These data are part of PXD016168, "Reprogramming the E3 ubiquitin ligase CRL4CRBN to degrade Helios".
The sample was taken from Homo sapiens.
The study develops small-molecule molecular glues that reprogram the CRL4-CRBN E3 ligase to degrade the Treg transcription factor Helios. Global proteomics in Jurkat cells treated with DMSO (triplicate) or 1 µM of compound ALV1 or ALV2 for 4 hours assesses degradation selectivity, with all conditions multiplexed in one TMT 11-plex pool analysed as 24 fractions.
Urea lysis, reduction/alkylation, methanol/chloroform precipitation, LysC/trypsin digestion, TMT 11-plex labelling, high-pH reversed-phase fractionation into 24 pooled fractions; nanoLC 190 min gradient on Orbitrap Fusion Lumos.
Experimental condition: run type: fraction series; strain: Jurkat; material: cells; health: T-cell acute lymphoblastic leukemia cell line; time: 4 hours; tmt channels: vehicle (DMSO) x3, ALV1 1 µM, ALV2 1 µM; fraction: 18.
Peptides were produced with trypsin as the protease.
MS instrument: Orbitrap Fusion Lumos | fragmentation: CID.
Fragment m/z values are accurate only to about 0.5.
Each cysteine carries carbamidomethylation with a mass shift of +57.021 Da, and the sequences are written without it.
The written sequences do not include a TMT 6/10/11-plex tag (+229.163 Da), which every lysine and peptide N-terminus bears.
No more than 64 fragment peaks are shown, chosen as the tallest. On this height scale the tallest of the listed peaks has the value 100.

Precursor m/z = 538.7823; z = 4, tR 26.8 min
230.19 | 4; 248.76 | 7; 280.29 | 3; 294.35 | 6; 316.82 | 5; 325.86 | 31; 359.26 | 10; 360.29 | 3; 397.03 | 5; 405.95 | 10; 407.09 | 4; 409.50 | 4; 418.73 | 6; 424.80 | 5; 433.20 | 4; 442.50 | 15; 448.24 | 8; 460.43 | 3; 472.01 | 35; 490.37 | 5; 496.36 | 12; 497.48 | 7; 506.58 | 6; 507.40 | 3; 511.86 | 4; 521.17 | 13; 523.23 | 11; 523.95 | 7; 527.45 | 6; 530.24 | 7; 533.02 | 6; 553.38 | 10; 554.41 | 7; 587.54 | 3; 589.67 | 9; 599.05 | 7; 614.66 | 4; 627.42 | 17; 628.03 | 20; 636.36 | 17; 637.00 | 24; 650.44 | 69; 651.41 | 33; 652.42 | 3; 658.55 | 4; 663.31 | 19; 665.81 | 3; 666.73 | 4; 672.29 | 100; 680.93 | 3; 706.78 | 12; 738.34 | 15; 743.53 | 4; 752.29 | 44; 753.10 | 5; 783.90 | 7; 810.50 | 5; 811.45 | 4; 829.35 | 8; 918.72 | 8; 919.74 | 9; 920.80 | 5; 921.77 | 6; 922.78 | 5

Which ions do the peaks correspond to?
- y6^2, 325.86
- y3, 359.26
- y3 iso1, 360.29
- y7^2, 405.95
- b4^2, 472.01
- y4, 496.36
- y5, 553.38
- b1, 587.54
- b7-H2O^2, 627.42
- b7^2, 636.36
- y6, 650.44
- y6 iso1, 651.41
- b8-H2O^2 or b8-NH3^2, 663.31
- b8^2, 672.29
- b9^2, 752.29
- y7, 810.50

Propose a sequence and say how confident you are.
KPEEMPTACPGHSPR (prob. 99%)